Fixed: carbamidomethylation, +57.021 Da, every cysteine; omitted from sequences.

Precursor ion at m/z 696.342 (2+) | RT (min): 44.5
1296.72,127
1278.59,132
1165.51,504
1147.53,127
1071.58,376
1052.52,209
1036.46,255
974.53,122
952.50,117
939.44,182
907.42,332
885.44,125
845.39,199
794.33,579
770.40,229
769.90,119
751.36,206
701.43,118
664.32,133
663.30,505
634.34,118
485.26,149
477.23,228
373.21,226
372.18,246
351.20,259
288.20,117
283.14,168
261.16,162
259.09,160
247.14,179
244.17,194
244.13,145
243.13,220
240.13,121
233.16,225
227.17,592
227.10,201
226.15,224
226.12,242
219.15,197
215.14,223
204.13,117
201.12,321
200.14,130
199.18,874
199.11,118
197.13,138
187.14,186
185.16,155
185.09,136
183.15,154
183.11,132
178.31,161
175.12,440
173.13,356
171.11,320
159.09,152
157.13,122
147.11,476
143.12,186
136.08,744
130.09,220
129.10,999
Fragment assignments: y1 +K (147.11), y2 +N (261.16), y4 +SE (477.23), y6 +GE (663.30), y7 +M (794.33), y8 +I (907.42), y9 +E (1036.46), y10 +E (1165.51), y11 +L (1278.59), b2 +LL (227.17), b4 +EE (485.26), y1-H2O (129.10), y1-NH3 (130.09), y2-NH3 (244.13), a2 (199.18), int. LEE (372.18)
Best match: LLEEIMGESENK
Certainty: secure
Competing matches: -
Modifications: none
Chemical formula: C58H98N14O23S
Calculated mass: 1390.6650 Da
Share of listed intensity explained: 40%

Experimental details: Proteolysis: trypsin. Data acquired on Orbitrap Fusion Lumos.